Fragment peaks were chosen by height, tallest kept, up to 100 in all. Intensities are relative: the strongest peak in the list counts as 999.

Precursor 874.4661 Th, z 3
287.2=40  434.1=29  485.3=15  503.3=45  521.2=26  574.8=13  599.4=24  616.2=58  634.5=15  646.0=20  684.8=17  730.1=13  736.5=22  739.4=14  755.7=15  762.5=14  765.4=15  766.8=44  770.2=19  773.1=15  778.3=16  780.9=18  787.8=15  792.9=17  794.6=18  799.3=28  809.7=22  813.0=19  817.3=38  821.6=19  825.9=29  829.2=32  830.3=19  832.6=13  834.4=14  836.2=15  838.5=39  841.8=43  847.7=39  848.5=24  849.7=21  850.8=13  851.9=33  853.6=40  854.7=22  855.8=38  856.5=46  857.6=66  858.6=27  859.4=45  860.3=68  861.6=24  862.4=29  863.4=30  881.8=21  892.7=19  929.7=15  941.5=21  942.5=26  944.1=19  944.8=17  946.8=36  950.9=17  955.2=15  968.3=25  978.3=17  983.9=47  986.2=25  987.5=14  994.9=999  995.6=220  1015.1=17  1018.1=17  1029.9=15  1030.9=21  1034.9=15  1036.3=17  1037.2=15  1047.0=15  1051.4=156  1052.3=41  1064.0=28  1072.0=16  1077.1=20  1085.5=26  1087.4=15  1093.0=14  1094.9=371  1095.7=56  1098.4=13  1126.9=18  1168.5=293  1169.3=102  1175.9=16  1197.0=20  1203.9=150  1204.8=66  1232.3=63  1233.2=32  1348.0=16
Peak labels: y17 2+ = 994.9, y18 2+ = 1051.4, y19 2+ = 1094.9, y20 2+ = 1168.5, y21 2+ = 1203.9, y22 2+ = 1232.3, b3 = 287.2, b4 = 434.1, b5 = 521.2, b5-H2O = 503.3
Proposed sequence: [Carbamidomethyl]-TGAFSIPVIQIVYETLKDQQEGK, 85%
Calculated monoisotopic mass: 2620.3748 Da | Precursor error: +0.6 ppm | Share of listed intensity explained: 46% | Source protein: ATP-dependent RNA helicase DDX1 (Ddx1, Q641Y8) | Order not shown by the fragments: P7-K23

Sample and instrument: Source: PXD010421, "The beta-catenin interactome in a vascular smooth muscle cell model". Organism of origin: Rattus norvegicus. Sample conditions: strain: A10 (ATCC CRL-1476); material: aortic vascular smooth muscle cells; medium: high glucose DMEM with 10% fetal bovine serum; treatment: anti-beta-catenin antibody pull-down; extract: immunoprecipitate eluate. Proteins were proteolysed with trypsin. The instrument was LTQ Orbitrap Elite, and the fragmentation method was CID. Low-resolution MS/MS; allow 0.5 m/z on fragment masses.